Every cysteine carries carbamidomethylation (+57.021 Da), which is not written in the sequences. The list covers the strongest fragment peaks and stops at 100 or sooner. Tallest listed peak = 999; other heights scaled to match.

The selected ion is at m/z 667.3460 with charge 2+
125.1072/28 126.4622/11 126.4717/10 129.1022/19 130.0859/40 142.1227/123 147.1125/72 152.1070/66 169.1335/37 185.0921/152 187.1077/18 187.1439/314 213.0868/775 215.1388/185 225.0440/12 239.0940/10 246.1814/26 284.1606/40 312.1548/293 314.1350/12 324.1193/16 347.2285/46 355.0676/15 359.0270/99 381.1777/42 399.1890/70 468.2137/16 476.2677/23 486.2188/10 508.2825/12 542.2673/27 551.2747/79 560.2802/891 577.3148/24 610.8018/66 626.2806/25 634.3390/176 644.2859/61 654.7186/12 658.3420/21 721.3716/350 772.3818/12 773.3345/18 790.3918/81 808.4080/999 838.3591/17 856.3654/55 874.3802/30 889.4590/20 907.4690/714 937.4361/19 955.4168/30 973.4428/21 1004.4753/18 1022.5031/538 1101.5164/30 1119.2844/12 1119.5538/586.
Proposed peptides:
  LTPDVSSGTETVK - confident
Mods: none
Molecular formula: C56H96N14O23
Calculated mass: 1332.6773 Da
Precursor mass error: +0.1 ppm
Matched intensity: 88%
Backbone bonds with an ion: 12 of 12
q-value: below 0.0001
Source protein: HECT-type E3 ubiquitin transferase (SMACR_06263, A0A8S8ZDN5)
Residues: 1058-1070
Protein's organism: Sordaria macrospora
Measured neutral mass: 1332.677 Da
Annotation:
* 808.4080 = y8
* 560.2802 = y11²⁺
* 213.0868 = int PD
* 907.4690 = y9
* 1119.5538 = y11
* 1022.5031 = y10
* 721.3716 = y7
* 187.1439 = a2
* 312.1548 = int PDV
* 215.1388 = b2
* 634.3390 = y6
* 185.0921 = int PD-CO
* 790.3918 = y8-H2O
* 551.2747 = y11-H2O²⁺
* 147.1125 = y1
* 399.1890 = int PDVS
* 610.8018 = y12²⁺
* 347.2285 = y3
* 130.0859 = y1-NH3
* 246.1814 = y2
* 577.3148 = y5
* 476.2677 = y4
* 658.3420 = parent-H2O²⁺
* 889.4590 = y9-H2O
* 129.1022 = y1-H2O
* 187.1077 = int VS
* 1004.4753 = y10-H2O
* 314.1350 = int TPD
* 508.2825 = b5-H2O
* 486.2188 = int PDVSS

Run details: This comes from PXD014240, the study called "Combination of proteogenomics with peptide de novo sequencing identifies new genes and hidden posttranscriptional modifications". The sample analysed here came from Sordaria macrospora. Conditions of this sample: strain: R19027 (wild type); genotype: wild type; genome: PRJNA391581; material: mycelium; time: 7 days; medium: BMM liquid medium; method: trypsin digestion, pH 8. The peptides result from digestion with trypsin.